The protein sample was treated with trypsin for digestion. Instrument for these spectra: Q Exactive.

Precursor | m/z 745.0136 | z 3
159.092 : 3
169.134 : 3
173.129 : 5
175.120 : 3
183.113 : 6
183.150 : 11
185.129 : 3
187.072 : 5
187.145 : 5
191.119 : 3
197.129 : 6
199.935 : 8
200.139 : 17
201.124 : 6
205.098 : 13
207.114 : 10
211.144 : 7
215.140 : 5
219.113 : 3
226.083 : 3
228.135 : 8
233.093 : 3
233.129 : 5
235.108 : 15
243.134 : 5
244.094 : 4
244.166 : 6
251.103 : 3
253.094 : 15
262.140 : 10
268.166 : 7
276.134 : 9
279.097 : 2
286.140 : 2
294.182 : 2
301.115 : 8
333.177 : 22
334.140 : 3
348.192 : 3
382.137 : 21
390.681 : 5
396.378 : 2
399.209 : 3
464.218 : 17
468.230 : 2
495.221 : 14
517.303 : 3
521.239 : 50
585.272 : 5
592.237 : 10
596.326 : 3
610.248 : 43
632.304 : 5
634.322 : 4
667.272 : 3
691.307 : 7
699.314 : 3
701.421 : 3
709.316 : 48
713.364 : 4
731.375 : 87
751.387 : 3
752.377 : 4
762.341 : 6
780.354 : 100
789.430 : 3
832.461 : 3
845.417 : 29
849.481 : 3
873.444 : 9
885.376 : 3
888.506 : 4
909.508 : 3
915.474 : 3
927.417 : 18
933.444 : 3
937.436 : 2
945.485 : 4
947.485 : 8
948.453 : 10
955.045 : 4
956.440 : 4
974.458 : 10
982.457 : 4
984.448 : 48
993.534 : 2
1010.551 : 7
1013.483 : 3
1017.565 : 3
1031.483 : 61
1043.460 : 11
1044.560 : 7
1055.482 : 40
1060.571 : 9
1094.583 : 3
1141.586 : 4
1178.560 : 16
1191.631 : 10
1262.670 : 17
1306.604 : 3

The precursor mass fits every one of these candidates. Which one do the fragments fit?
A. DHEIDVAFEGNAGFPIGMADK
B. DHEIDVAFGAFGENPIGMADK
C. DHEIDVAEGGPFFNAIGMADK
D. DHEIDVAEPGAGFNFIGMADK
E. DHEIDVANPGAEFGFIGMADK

B, peptide DHEIDVAFGAFGENPIGMADK.

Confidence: 99%
Fragment matches: {"int(PI-28)": 183.150, "int(GE)": 187.072, "int(AF-28)": 191.119, "int(FG)": 205.098, "int(PI)": 211.144, "int(EI-28)": 215.140, "int(AF)": 219.113, "int(EN-18)": 226.083, "int(EI)": 243.134, "int(EN)": 244.094, "b2": 253.094, "y2": 262.140, "int(PIG)": 268.166, "int(AFG)": 276.134, "int(DVA)": 286.140, "int(GEN)": 301.115, "y3": 333.177, "int(FGE)": 334.140, "b3": 382.137, "b7^2": 390.681, "int(PIGM)": 399.209, "y4": 464.218, "b4": 495.221, "y5": 521.239, "int(PIGMAD)": 585.272, "b5-18": 592.237, "b5": 610.248, "y6": 634.322, "b6-18": 691.307, "b6": 709.316, "y7-18": 713.364, "y7": 731.375, "b7-18": 762.341, "b7": 780.354, "y8": 845.417, "b8": 927.417, "y9": 974.458, "y19-17^2": 982.457, "b9": 984.448, "y10-18": 1013.483, "y10": 1031.483, "b10": 1055.482, "y11": 1178.560, "y13": 1306.604}